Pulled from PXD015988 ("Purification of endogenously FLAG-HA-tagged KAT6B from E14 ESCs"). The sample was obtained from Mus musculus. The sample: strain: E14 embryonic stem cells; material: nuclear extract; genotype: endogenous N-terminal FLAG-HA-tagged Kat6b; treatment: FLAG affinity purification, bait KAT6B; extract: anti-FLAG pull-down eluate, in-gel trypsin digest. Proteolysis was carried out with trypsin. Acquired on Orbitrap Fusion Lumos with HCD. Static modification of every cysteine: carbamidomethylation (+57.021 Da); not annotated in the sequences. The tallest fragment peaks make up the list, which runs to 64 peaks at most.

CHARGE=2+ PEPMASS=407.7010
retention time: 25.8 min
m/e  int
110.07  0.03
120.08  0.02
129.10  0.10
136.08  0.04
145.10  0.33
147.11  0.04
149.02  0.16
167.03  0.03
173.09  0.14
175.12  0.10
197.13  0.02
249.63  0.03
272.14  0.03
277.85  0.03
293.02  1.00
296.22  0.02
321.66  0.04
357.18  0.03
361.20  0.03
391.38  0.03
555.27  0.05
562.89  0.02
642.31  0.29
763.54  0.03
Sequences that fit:
#1 TASGHWR	0.99
PTMs: none; Calculated monoisotopic mass: 813.3882 Da; Cleavages seen: 5 of 6; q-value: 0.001; From protein: Origin recognition complex subunit 3 (Orc3, Q9JK30)
Peak labels:
- 145.10: a2
- 642.31: y5
- 173.09: b2
- 175.12: y1
- 555.27: y4
- 321.66: y5²⁺
- 361.20: y2
- 357.18: y6²⁺
- 110.07: immonium H